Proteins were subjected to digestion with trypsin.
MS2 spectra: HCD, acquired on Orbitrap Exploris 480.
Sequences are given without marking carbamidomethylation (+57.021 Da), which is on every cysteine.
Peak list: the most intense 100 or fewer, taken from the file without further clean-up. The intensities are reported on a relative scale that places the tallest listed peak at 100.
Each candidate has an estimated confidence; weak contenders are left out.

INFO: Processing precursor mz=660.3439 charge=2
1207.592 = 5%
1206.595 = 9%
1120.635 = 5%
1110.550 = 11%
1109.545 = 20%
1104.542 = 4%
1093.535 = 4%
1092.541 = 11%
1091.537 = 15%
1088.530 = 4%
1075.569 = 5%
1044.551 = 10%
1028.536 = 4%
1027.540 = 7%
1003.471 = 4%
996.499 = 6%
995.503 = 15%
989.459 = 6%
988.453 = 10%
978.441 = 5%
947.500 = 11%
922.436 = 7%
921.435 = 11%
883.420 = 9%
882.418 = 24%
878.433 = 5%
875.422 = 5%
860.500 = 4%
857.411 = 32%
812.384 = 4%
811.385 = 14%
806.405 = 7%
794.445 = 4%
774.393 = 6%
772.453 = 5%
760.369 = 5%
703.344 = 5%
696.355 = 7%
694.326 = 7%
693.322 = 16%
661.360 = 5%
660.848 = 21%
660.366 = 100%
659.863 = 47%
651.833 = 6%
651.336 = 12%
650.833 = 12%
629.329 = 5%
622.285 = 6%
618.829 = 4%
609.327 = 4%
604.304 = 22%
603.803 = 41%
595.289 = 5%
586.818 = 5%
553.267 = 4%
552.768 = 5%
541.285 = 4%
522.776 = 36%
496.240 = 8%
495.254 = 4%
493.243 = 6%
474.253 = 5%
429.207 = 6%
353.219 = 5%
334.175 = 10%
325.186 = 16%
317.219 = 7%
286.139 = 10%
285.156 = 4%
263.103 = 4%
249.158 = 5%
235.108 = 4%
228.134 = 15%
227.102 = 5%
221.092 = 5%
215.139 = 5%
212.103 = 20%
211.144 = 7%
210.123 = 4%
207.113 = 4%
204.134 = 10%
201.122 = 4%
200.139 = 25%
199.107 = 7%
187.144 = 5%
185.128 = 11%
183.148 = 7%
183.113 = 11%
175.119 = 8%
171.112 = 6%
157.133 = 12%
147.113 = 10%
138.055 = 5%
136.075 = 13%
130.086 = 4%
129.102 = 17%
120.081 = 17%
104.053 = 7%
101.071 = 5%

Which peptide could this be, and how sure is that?
  IPNLADSYELGK [99%]

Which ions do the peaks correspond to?
129.10 (y1-H2O), 130.09 (y1-NH3), 136.08 (immonium Y), 147.11 (y1), 183.15 (a2), 204.13 (y2), 211.14 (b2), 317.22 (y3), 325.19 (b3), 595.29 (y11-NH3^2), 603.80 (y11^2), 604.30 (y11^2 13C), 609.33 (y5), 696.36 (y6), 811.39 (y7), 812.38 (y7 13C), 882.42 (y8), 883.42 (y8 13C), 995.50 (y9), 996.50 (y9 13C), 1003.47 (b9), 1091.54 (y10-H2O), 1092.54 (y10-H2O 13C), 1109.55 (y10), 1110.55 (y10 13C), 1206.60 (y11), 1207.59 (y11 13C)